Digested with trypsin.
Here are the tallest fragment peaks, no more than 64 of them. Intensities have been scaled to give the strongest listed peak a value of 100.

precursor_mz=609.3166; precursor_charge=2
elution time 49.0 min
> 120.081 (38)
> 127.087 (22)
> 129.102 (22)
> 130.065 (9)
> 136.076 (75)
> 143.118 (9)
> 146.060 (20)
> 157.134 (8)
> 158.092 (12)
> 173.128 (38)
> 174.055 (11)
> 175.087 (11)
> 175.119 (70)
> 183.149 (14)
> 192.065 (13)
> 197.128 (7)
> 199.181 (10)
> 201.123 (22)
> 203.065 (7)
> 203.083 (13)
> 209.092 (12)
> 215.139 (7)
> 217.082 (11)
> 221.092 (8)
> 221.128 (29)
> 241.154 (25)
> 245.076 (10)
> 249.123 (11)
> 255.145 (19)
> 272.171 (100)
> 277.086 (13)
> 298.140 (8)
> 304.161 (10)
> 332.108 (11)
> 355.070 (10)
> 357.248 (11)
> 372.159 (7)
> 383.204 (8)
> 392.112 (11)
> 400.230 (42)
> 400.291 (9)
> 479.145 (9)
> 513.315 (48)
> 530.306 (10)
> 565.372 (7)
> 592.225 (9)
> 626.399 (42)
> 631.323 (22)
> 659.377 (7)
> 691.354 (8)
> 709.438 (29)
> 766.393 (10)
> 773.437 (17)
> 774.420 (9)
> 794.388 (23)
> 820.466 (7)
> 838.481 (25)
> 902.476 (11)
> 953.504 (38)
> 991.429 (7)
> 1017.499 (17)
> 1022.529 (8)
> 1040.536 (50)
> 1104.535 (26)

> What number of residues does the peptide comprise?
10 residues long.

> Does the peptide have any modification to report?
Yes, record oxidation on M5.

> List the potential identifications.
ISDEM(ox)LLQPR
Confidence: 0.90

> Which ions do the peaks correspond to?
158.092 is y1-NH3 | 173.128 is a2 | 175.119 is y1 | 201.123 is b2 | 255.145 is y2-NH3 | 272.171 is y2 | 298.140 is b3-H2O | 332.108 is int(SDE) | 383.204 is y3-NH3 | 392.112 is int(DEM(ox)) | 400.230 is y3 | 479.145 is int(SDEM(ox)) | 513.315 is y4 | 592.225 is b5 | 626.399 is y5 | 709.438 is y6-CH4SO | 773.437 is y6 | 838.481 is y7-CH4SO | 902.476 is y7 | 953.504 is y8-CH4SO | 1017.499 is y8 | 1040.536 is y9-CH4SO | 1104.535 is y9

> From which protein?
Poly A polymerase head domain-containing protein (PTSG_07347, F2UJ56, Salpingoeca rosetta), residues 525 to 534.

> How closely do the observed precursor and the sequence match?
By calculation the m/z is 609.3134, which means an error of +5.3 ppm.